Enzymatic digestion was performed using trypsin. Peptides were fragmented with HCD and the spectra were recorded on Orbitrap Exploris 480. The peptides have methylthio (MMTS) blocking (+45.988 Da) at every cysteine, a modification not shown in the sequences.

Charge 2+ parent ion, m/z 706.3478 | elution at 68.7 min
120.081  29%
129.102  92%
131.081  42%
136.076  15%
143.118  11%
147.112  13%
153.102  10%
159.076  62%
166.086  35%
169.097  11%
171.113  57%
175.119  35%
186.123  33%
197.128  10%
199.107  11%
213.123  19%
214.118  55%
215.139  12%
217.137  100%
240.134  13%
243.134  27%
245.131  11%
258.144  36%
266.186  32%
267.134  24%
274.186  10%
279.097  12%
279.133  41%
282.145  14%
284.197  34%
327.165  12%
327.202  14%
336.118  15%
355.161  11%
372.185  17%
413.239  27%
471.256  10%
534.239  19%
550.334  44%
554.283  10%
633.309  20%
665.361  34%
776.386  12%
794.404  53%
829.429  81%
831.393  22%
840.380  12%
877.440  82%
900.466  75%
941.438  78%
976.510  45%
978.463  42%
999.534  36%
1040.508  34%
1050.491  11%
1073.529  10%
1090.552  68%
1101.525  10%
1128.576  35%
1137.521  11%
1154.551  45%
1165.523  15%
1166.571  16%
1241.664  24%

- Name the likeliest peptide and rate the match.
  - SAVNVM[Oxidation]EDYLVR (99%)

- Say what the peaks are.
  175.119 = y1, 274.186 = y2, 550.334 = y4, 665.361 = y5, 794.404 = y6, 941.438 = y7, 1040.508 = y8, 1154.551 = y9, 159.076 = b2, 258.144 = b3, 372.185 = b4, 471.256 = b5, 776.386 = y6-H2O, 877.440 = y7-CH4SO, 976.510 = y8-CH4SO, 1090.552 = y9-CH4SO, 1137.521 = y9-NH3, 240.134 = b3-H2O, 355.161 = b4-NH3, 131.081 = a2, 136.076 = imm(Y)

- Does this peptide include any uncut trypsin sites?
  Zero missed sites.

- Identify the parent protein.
  Glutamyl-tRNA(Gln) amidotransferase subunit A, chloroplastic/mitochondrial (GATA, A0A176WIP2), residues 74 to 85.

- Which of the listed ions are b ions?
  b2, b3, b4 and b5.